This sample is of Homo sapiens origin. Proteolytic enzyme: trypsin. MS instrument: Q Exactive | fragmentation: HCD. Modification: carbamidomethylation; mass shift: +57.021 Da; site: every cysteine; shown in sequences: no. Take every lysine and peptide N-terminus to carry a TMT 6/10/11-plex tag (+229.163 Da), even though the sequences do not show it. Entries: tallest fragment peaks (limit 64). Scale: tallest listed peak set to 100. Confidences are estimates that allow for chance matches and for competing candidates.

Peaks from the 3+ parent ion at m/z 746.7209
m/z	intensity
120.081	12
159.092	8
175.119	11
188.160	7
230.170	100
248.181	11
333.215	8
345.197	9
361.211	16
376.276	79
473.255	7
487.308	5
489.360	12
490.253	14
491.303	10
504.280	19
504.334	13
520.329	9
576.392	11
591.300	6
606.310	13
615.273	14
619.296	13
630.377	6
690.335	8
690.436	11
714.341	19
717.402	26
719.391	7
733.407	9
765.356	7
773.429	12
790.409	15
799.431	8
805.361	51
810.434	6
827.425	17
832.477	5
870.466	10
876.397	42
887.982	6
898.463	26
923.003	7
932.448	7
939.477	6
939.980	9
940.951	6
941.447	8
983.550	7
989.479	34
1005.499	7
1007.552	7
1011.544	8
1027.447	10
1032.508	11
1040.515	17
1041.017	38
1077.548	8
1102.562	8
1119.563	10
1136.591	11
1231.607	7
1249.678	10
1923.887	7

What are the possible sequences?
MEEADALIESLCRDK
Certainty: firm, 99%

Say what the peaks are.
376.276,y1
491.303,y2
1007.552,y6
504.280,y6 2+
1136.591,y7
1249.678,y8
717.402,y10 2+
810.434,y12 2+
939.477,y14 2+
361.211,b1
490.253,b2
619.296,b3
690.335,b4
805.361,b5
876.397,b6
989.479,b7
1102.562,b8
1231.607,b9
630.377,y3-NH3
790.409,y4-NH3
1119.563,y7-NH3
333.215,a1
591.300,a3
230.170,whole tag
939.980,y14 2+ M+1

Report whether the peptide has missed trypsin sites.
1, after R13.

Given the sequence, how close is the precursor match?
That is an error of -1.3 ppm, since the calculated m/z is 746.7219.

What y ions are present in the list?
y1, y2, y6, y7, y8, y10, y12 and y14.